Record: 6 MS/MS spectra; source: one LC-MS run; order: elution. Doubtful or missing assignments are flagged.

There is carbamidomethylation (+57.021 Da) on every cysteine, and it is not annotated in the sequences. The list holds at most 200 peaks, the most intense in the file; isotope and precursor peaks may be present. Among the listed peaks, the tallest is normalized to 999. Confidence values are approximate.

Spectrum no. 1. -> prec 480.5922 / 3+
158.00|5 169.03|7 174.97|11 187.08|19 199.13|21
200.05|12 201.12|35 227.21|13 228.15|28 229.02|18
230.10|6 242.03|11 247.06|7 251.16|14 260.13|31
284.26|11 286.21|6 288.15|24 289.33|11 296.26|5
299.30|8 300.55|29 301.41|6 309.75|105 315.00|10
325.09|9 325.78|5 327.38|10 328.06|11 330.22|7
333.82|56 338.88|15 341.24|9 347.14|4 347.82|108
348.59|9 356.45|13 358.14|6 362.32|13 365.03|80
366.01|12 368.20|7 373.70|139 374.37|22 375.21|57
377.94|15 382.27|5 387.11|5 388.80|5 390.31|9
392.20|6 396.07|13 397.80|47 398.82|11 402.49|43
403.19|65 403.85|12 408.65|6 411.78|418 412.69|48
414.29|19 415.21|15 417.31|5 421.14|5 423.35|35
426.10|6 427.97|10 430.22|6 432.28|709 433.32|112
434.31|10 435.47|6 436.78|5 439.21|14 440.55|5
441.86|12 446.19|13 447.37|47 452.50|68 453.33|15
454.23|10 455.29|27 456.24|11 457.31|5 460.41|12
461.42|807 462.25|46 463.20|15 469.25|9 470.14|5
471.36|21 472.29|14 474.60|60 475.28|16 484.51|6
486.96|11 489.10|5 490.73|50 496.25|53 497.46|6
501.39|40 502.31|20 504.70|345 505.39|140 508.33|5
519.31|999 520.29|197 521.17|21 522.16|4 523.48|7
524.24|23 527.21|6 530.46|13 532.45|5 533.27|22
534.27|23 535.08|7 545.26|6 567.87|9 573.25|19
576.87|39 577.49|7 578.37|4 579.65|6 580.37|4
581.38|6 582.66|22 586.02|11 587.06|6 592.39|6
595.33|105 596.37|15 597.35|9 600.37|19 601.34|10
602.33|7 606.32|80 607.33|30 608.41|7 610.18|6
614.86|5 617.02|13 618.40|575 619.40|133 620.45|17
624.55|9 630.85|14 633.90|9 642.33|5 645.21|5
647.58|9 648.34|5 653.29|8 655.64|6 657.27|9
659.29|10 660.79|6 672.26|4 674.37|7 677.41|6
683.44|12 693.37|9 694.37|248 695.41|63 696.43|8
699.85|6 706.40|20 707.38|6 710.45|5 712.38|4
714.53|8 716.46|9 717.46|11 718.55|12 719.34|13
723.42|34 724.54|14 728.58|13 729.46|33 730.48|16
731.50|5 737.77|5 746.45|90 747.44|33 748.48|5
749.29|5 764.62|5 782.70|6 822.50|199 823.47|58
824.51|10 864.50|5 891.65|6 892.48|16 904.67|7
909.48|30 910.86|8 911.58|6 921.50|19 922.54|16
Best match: HTAEAIASAAGVSVR
Certainty: 0.65
Could also be: none found
Annotation: b7++ at 347.82, y8-H2O++ or y8-NH3++ at 365.03, y8++ at 373.70, b11++ at 490.73, y11++ at 501.39, a6+ at 595.33, b7+ at 694.37, b7+ isotope at 695.41, y8+ at 746.45, y8+ isotope at 747.44

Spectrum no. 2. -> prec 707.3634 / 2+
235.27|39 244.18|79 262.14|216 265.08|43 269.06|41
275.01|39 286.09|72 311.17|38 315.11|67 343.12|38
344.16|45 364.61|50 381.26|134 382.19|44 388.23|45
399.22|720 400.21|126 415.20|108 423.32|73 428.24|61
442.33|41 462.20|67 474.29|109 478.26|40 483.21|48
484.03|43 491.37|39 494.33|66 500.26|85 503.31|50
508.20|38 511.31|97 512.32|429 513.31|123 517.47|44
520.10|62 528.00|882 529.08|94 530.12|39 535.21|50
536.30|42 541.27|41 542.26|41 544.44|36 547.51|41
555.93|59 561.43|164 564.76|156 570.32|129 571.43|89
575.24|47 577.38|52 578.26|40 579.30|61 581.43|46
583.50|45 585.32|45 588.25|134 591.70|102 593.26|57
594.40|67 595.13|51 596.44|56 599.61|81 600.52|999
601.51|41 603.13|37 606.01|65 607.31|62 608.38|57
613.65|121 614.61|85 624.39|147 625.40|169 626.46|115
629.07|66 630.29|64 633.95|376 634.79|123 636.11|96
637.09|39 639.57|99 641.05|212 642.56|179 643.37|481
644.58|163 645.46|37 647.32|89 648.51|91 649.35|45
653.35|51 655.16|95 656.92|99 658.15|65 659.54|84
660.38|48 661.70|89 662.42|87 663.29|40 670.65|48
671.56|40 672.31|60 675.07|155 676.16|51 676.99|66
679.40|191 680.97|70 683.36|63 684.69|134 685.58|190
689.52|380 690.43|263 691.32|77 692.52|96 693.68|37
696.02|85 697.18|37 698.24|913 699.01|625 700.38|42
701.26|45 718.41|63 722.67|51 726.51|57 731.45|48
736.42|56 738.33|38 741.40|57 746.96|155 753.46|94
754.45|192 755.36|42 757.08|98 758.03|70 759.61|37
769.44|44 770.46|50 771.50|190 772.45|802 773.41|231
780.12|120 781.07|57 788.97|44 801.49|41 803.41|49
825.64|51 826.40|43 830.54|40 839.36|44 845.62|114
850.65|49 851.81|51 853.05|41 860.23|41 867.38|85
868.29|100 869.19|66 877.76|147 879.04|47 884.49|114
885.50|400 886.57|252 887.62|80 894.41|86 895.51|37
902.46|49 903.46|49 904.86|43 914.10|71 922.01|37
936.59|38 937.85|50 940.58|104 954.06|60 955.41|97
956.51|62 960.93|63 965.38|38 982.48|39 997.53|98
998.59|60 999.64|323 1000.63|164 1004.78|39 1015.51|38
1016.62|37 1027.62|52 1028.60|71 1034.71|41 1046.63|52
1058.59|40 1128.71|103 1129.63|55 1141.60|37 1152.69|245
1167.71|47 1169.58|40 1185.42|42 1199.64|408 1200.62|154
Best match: TIAENLEMIHSR
Certainty: 0.99
Could also be: none found
Order not fixed by the main ion series: S11-R12
Annotation: y2-H2O+ at 244.18, y2+ at 262.14, y3-H2O+ at 381.26, y3+ at 399.22, y3+ isotope at 400.21, b4+ at 415.20, y4-H2O+ at 494.33, b5-H2O+ at 511.31, y4+ at 512.32, y4+ isotope at 513.31, y10++ at 600.52, b6-H2O+ at 624.39, b6-NH3+ or y5-H2O+ at 625.40, y5+ at 643.37, y11++ at 656.92, prec-H2O++ at 698.24, b7-H2O+ at 753.46, b7-NH3+ or y6-H2O+ at 754.45, b7+ at 771.50, y6+ at 772.45, y6+ isotope at 773.41, b8-H2O+ at 884.49, y7+ at 885.50, y7+ isotope at 886.57, b8+ at 902.46, b9-H2O+ at 997.53, y8+ at 999.64, y8+ isotope at 1000.63, b9+ at 1015.51, y9+ at 1128.71, y9+ isotope at 1129.63, b10+ at 1152.69, y10+ at 1199.64, y10+ isotope at 1200.62

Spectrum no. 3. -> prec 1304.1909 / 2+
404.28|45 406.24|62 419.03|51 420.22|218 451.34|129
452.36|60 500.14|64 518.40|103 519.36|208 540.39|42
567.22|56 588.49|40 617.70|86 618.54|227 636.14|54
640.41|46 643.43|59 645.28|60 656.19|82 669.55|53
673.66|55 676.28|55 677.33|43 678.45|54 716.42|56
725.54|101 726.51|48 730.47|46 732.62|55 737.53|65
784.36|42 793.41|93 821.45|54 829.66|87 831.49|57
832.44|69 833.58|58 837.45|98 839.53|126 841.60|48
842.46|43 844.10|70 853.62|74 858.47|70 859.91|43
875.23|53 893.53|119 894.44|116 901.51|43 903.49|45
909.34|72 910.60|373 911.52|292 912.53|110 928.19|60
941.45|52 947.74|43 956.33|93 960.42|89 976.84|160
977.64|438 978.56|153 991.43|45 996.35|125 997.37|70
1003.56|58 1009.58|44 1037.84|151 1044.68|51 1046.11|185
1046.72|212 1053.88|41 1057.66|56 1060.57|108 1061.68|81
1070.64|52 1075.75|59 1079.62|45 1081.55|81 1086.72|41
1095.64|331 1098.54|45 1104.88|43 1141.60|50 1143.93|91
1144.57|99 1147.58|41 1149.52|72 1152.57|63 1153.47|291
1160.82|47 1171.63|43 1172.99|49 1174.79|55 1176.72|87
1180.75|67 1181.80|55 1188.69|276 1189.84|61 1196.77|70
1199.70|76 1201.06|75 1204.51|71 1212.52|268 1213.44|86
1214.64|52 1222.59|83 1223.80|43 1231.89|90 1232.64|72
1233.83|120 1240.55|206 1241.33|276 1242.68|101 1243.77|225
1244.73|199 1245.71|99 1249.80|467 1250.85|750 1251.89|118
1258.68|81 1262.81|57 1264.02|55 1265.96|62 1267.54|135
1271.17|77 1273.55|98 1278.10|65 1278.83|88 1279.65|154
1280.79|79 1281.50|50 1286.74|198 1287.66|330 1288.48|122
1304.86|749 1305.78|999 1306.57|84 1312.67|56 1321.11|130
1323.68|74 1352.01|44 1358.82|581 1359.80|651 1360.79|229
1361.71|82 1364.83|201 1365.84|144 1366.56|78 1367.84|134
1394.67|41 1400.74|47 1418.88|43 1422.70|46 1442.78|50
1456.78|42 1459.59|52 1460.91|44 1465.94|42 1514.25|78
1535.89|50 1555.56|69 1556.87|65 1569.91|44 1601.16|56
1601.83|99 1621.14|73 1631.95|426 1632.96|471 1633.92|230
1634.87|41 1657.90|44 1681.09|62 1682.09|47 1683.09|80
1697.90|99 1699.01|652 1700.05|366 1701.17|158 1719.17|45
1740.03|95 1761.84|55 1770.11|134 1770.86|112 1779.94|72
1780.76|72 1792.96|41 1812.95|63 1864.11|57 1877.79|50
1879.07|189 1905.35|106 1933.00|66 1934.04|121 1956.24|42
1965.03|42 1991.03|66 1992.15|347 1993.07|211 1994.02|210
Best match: GKHKPQYAPHVDTGDFVIVVNASK
Certainty: 0.90
Could also be: none found
Order not fixed by the main ion series: G1-K4, P5-Y7, P9-H10, T13-D15, V20-K24
Annotation: b4+ at 451.34, y5+ at 518.40, y7+ at 730.47, y14++ at 732.62, b7-H2O+ at 821.45, y8+ at 829.66, b7+ at 839.53, b8-NH3+ at 893.53, b8+ at 910.60, b10+ at 1144.57, b11+ at 1243.77, b11+ isotope at 1244.73, y12+ at 1249.80, b12+ at 1358.82, y13+ at 1364.83, y13+ isotope at 1365.84, b13-NH3+ at 1442.78, b15+ at 1631.95, b15+ isotope at 1632.96, y16+ at 1697.90, b16-NH3+ at 1761.84, b18+ at 1991.03

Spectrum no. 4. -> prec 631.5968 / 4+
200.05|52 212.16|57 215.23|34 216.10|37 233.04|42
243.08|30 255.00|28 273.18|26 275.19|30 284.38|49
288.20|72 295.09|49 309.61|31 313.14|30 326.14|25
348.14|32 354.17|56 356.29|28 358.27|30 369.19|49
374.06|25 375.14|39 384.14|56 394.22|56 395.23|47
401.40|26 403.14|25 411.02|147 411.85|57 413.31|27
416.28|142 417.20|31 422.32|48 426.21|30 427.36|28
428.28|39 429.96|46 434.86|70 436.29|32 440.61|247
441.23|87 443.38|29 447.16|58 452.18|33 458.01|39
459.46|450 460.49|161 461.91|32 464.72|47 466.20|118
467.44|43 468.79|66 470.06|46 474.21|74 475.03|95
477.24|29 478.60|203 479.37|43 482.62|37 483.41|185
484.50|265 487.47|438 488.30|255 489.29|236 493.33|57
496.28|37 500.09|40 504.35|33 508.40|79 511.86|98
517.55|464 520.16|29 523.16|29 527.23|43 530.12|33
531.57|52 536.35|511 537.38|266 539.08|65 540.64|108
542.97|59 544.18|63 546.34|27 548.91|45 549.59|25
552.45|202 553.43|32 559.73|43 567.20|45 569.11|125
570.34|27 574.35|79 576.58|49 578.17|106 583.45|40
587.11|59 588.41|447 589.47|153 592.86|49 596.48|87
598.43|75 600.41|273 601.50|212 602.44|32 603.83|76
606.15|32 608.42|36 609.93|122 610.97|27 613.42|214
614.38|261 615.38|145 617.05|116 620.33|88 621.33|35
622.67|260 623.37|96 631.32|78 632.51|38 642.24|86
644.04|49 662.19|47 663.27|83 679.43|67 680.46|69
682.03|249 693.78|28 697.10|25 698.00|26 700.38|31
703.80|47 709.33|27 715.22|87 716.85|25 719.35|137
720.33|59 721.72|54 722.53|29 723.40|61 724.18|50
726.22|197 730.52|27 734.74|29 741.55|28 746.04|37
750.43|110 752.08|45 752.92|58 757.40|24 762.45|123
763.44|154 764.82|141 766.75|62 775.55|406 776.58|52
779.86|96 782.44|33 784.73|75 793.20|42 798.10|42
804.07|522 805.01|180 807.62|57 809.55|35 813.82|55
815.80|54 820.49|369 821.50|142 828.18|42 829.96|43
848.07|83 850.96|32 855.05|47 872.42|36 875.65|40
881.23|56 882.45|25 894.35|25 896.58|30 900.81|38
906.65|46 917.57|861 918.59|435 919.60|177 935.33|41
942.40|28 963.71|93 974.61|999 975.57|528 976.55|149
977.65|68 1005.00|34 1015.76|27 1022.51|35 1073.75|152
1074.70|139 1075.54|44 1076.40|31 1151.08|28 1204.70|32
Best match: RRPASAITIHESMVGPGYLAQLR
Certainty: 0.99
Could also be: none found
Order not fixed by the main ion series: R1-A4, S5-H10, Q21-R23
Annotation: y7++ at 411.02, y3+ at 416.28, y3+ isotope at 417.20, y8++ at 459.46, y4+ at 487.47, b14+++ at 517.55, b15+++ at 536.35, b10++ at 552.45, y5+ at 600.41, b11++ at 617.05, y19+++ at 682.03, b13++ at 726.22, y6+ at 763.44, b14++ at 775.55, b15++ at 804.07, y7+ at 820.49, y7+ isotope at 821.50, y8+ at 917.57, y8+ isotope at 918.59, y9+ at 974.61, y9+ isotope at 975.57, y10+ at 1073.75, y11+ at 1204.70

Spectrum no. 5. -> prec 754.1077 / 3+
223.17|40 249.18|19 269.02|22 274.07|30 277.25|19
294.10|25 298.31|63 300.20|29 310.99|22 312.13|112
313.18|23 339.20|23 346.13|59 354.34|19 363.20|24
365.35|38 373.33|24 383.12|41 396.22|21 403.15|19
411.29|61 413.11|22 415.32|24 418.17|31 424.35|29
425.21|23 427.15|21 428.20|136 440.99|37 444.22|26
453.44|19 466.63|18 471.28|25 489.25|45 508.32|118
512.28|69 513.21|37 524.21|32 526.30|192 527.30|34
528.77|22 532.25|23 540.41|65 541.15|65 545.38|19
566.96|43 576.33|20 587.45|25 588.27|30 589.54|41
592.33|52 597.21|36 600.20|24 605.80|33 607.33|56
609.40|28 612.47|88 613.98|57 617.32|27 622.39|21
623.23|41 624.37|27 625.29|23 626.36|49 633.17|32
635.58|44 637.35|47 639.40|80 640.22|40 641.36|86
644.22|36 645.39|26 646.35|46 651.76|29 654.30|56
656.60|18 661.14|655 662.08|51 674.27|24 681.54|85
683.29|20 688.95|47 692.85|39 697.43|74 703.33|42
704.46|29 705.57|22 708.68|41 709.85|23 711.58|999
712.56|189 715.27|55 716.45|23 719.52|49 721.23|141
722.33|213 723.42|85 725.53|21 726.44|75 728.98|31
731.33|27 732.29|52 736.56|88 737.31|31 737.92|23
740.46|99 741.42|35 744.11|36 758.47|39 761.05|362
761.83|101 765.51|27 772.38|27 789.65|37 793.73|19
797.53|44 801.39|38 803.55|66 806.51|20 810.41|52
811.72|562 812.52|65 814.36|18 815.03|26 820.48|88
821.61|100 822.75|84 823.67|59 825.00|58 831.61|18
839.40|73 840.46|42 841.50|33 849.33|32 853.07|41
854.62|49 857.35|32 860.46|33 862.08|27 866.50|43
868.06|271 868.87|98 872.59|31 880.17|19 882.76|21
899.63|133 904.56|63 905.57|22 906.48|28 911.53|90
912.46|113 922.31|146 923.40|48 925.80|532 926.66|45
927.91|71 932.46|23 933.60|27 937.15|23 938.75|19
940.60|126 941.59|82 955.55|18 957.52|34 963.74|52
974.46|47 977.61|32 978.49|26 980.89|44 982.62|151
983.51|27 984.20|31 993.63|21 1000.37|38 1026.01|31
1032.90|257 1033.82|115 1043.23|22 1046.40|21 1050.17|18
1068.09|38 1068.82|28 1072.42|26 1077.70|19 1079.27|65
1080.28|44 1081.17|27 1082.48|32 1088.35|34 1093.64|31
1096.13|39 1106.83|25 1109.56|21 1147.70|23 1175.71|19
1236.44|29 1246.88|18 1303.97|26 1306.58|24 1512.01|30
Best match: VPTLDLTVTPPARPAVAATLTR
Certainty: 0.90
Could also be: none found
Order not fixed by the main ion series: V1-P2, P11-R13, P14-R22
Annotation: b3+ at 298.31, b4+ at 411.29, b5-H2O+ at 508.32, b5+ at 526.30, b5+ isotope at 527.30, y12++ at 612.47, b6+ at 639.40, b6+ isotope at 640.22, y13++ at 661.14, b13++ at 681.54, y14++ at 711.58, b14-H2O++ or y21+++ at 721.23, b7-H2O+ at 722.33, b7-H2O+ isotope at 723.42, b7+ at 740.46, b7+ isotope at 741.42, y15++ at 761.05, y16++ at 811.72, b8-H2O+ at 821.61, y17++ at 868.06, y9+ at 899.63, y18++ at 925.80, b9+ at 940.60, b9+ isotope at 941.59, y20++ at 1032.90

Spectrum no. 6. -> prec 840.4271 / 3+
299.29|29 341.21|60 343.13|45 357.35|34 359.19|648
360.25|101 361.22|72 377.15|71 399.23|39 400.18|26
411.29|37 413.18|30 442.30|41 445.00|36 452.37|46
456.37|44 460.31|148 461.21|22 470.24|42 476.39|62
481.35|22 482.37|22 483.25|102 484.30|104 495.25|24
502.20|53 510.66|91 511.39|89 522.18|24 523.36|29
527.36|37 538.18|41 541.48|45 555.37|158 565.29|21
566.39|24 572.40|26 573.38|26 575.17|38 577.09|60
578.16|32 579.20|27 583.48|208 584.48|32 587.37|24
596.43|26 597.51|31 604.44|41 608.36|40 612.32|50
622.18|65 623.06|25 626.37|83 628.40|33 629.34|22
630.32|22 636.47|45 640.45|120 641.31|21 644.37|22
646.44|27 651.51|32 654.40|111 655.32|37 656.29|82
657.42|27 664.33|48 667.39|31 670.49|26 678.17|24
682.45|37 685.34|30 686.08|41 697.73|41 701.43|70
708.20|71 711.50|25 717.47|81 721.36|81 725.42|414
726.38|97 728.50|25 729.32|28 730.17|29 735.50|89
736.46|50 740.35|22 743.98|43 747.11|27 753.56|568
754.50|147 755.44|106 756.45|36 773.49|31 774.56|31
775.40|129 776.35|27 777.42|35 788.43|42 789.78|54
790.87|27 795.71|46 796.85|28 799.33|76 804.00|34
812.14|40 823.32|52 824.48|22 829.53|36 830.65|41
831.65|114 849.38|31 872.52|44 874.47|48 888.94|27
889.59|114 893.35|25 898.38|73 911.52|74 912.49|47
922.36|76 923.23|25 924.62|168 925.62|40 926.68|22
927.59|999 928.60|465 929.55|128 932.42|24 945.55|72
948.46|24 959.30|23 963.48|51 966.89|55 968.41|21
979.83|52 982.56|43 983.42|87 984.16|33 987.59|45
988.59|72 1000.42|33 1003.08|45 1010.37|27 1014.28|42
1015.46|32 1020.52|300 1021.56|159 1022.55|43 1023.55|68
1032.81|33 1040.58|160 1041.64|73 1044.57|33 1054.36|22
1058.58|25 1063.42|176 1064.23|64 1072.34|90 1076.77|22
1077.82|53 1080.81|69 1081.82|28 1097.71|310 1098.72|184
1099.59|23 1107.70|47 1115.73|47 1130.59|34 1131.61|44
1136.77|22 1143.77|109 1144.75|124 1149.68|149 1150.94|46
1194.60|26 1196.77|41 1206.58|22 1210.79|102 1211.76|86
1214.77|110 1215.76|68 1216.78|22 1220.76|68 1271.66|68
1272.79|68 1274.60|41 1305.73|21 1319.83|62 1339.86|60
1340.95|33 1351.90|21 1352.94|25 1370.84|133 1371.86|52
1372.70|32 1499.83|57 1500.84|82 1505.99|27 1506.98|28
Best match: VLDGAVAVFDGVAGVEPQSM[+15.9949]TVWR
Certainty: 0.98
Could also be: none found
Order not fixed by the main ion series: L2-A5, P17-T21, V22-R24
Annotation: b5+ at 456.37, y3+ at 460.31, y3+ isotope at 461.21, b6+ at 555.37, b7+ at 626.37, b8+ at 725.42, b8+ isotope at 726.38, b9+ at 872.52, y18++ at 983.42, b10+ at 987.59, y8+ at 1020.52, y8+ isotope at 1021.56, b11+ at 1044.57, b12+ at 1143.77, y9+ at 1149.68, y23++ at 1210.79, b13+ at 1214.77, b13+ isotope at 1215.76, b14+ at 1271.66, b14+ isotope at 1272.79, y11+ at 1305.73, b15+ at 1370.84, b15+ isotope at 1371.86, b16+ at 1499.83

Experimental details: organism=Cutibacterium granulosum DSM 20700. The protein sample was treated with trypsin for digestion. Instrument and fragmentation method: Orbitrap Fusion Lumos, CID. Fragment m/z values are accurate only to about 0.5.